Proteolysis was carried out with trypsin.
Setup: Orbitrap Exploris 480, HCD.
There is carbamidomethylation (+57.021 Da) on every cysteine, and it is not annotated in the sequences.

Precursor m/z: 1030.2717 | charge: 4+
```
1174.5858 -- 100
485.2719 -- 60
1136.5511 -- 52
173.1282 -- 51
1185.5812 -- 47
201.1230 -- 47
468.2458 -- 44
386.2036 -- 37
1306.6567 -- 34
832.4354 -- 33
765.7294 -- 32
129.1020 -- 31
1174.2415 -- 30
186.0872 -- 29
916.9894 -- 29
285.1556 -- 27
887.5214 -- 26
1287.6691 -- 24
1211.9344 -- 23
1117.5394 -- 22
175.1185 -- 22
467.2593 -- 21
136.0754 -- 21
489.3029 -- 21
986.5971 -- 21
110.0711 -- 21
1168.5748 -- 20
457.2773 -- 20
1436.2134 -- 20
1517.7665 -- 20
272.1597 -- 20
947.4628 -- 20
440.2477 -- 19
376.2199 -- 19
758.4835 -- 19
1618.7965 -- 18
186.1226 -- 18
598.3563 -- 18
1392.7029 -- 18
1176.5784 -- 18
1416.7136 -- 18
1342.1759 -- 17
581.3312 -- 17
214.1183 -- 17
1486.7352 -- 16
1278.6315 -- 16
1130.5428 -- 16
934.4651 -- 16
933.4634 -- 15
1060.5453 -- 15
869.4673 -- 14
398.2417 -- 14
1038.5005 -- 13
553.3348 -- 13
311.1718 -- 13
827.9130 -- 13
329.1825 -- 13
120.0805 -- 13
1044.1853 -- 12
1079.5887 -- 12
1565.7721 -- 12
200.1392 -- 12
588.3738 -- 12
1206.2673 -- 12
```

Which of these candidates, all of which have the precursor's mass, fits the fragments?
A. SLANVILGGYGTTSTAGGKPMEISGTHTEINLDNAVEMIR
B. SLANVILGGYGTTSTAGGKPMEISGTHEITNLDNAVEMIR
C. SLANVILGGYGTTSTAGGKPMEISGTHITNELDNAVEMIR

It is A, SLANVILGGYGTTSTAGGKPMEISGTHTEINLDNAVEMIR.

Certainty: 0.99
Assigned peaks: imm(H) (110.0711), imm(Y) (136.0754), a2 (173.1282), y1 (175.1185), int(AN) (186.0872), int(GK) (186.1226), b2 (201.1230), int(NV) (214.1183), b3 (272.1597), int(ANV) (285.1556), b4 (386.2036), int(LANV) (398.2417), a5 (457.2773), b5-H2O (467.2593), b5-NH3 (468.2458), b5 (485.2719), b6-NH3 (581.3312), b6 (598.3563), y14 2+ (827.9130), y7 (832.4354), y8 (947.4628), y30 3+ (1044.1853), y9 (1060.5453), y32 3+ (1117.5394), y33 3+ (1136.5511), y34 3+ (1174.2415), y10 (1174.5858), y21-H2O 2+ (1176.5784), y21 2+ (1185.5812), y35 3+ (1211.9344), y11 (1287.6691), y24 2+ (1306.6567), y25 2+ (1342.1759), y26 2+ (1392.7029), y12 (1416.7136), y27 2+ (1436.2134), y28 2+ (1486.7352), y13 (1517.7665), y30 2+ (1565.7721)
Probably co-isolated: LGGTIDDCELVEGLVLTQK [z=2] - b4 (329.1825), y3 (376.2199), y4 (489.3029), y5 (588.3738), y7 (758.4835), y8 (887.5214), y14 (1618.7965)